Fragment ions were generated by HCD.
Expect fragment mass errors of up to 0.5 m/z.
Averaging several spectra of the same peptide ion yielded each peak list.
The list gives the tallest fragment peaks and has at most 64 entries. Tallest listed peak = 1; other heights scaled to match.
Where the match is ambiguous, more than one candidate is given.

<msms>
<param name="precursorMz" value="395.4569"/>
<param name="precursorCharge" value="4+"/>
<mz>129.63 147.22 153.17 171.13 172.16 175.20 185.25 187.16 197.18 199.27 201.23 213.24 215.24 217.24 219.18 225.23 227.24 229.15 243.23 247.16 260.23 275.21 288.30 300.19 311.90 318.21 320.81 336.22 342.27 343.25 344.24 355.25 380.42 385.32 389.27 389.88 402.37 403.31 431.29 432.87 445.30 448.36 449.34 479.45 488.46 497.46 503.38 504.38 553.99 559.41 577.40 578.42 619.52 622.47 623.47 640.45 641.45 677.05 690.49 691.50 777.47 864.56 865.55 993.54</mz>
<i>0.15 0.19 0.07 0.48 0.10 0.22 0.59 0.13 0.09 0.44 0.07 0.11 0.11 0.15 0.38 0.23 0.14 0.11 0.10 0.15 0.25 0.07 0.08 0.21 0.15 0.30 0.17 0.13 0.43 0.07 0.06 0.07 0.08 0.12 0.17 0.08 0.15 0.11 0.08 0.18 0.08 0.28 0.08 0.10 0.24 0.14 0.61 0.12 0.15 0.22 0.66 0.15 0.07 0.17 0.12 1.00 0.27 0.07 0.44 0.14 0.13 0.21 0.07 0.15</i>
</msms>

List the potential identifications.
LIDMIESHHTNLR [0.99]

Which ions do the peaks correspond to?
{"175.20": "y1", "288.30": "y2", "402.37": "y3", "503.38": "y4", "640.45": "y5", "320.81": "y5(2+)", "777.47": "y6", "389.27": "y6(2+)", "864.56": "y7", "432.87": "y7(2+)", "993.54": "y8", "497.46": "y8(2+)", "553.99": "y9(2+)", "619.52": "y10(2+)", "677.05": "y11(2+)", "227.24": "b2", "342.27": "b3", "431.29": "b11(3+)", "385.32": "y3-17", "380.42": "y6-18(2+)", "488.46": "y8-18(2+)", "199.27": "a2", "445.30": "a4", "504.38": "y4 isotope", "641.45": "y5 isotope", "865.55": "y7 isotope"}